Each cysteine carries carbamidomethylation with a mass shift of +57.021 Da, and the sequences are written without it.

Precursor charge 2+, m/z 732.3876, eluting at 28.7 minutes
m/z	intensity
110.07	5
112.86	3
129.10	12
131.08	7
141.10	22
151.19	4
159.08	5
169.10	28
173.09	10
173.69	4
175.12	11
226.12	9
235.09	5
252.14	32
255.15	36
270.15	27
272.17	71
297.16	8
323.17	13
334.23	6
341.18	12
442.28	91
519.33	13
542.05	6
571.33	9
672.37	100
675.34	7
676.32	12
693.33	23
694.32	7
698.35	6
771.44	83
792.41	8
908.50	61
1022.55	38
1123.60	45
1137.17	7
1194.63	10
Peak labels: [(110.07, "Imm-H"), (141.10, "a2"), (169.10, "b2"), (173.09, "internal AT"), (175.12, "y1"), (252.14, "b3-H2O"), (255.15, "y2-NH3"), (270.15, "b3"), (272.17, "y2"), (323.17, "b4-H2O"), (341.18, "b4"), (442.28, "y4"), (571.33, "y5"), (672.37, "y6"), (675.34, "b7-H2O"), (676.32, "b7-NH3"), (693.33, "b7"), (771.44, "y7"), (792.41, "b8"), (908.50, "y8"), (1022.55, "y9"), (1123.60, "y10"), (1194.63, "y11")]
Proposed peptide: PATATNHVTEGIPR (99%)
Modified residues: none | Molecular formula: C62H102N20O21 | Calculated monoisotopic mass: 1462.7528 Da | Mass error: +5.3 ppm | Share of listed intensity explained: 88% | Precursor neutral mass: 1462.761 Da

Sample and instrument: Sampled organism(s): Homo sapiens. The peptides come from proteins digested with trypsin. The data were collected using HCD fragmentation.